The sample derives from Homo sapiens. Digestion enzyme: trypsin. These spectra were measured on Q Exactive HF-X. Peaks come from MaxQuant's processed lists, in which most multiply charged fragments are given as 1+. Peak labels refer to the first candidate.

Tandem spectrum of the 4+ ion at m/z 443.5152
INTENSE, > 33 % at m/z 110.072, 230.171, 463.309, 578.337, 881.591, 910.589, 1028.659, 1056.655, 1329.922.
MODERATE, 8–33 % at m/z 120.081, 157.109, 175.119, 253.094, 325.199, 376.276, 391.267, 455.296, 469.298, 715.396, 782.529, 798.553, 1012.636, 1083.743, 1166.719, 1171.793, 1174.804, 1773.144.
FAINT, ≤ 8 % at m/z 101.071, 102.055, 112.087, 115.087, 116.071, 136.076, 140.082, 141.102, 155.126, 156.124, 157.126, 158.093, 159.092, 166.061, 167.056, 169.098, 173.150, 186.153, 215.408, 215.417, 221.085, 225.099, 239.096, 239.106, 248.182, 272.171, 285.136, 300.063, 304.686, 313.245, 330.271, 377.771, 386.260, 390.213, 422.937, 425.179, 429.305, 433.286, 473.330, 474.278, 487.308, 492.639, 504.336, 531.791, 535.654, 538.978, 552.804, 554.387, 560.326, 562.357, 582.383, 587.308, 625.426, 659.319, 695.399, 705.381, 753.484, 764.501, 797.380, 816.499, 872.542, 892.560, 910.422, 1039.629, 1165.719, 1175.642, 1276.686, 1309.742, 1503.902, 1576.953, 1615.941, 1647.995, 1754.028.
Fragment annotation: 376.276 y(1) +K[TMT6plex]; 463.309 y(2) +S; 578.337 y(3) +D; 715.396 y(4) +H; 325.199 b(3) +RPA; 391.267 b(5)^2+ +VK[TMT6plex]; 455.296 b(6)^2+ +Q; 1056.655 b(7) +F; 560.326 y(3)-H2O; 764.501 b(5)-NH3; 892.560 b(6)-NH3; 1039.629 b(7)-NH3; 1028.659 a(7); 625.426 int PAVK[TMT6plex]; 753.484 int PAVK[TMT6plex]Q; 101.071 imm(Q); 110.072 imm(H); 112.087 imm(R-NH3); 120.081 imm(F); 230.171 tag ion
Proposed sequence: RPAVK[TMT6plex]QFHDSK[TMT6plex] (99%)
Theoretical neutral mass: 1770.0306 Da
Error: +0.6 ppm
Share of listed intensity explained: 52%
From protein: Large ribosomal subunit protein eL20 (RPL18A, Q02543)
Protein positions: 139-149
Organism: Homo sapiens
Order not shown by the fragments: R1-A3, V4-K5